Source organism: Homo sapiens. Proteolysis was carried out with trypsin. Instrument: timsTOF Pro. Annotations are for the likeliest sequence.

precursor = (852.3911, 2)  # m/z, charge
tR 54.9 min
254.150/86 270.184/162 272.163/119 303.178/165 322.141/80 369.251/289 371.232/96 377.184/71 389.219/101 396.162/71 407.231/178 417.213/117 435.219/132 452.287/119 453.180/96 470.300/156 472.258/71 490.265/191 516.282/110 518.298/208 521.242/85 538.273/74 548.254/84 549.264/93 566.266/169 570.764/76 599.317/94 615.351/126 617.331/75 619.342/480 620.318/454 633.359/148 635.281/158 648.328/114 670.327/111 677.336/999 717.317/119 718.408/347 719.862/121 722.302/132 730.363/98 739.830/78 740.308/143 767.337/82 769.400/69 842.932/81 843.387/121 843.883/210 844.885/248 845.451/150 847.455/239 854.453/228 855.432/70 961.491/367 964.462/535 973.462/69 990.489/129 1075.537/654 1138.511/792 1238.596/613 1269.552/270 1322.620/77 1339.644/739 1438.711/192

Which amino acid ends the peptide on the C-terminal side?
R (arginine).

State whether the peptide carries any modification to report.
The answer is yes: propionamide on C6 and propionamide on C8.

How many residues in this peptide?
It contains 14 residues.

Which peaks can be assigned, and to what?
254.150: b3-H2O
272.163: b3
303.178: y2
322.141: internal-GTY
396.162: internal-TYM
407.231: a4
417.213: b4-H2O
435.219: b4
453.180: internal-GTYM
538.273: a5
548.254: b5-H2O
566.266: b5
620.318: y5
635.281: y10^2+
677.336: y6
722.302: b6-H2O
740.308: b6
767.337: y12^2+
843.387: prec-H2O^2+
843.883: prec-NH3^2+
964.462: y8
1138.511: y9
1269.552: y10

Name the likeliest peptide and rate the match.
IGTYMC(pam)IC(pam)GPGYQR
Estimated probability: 99%
Alternatives: none close

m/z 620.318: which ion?
For m/z 620.318, the assignment is y5: the last 5 residues (PGYQR), charge 1+.

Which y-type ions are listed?
y2, y5, y6, y8, y9, y10 and y12.

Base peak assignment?
The signal at m/z 677.336 is annotated y6: the last 6 residues (GPGYQR), charge 1+.

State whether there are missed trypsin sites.
The peptide contains none.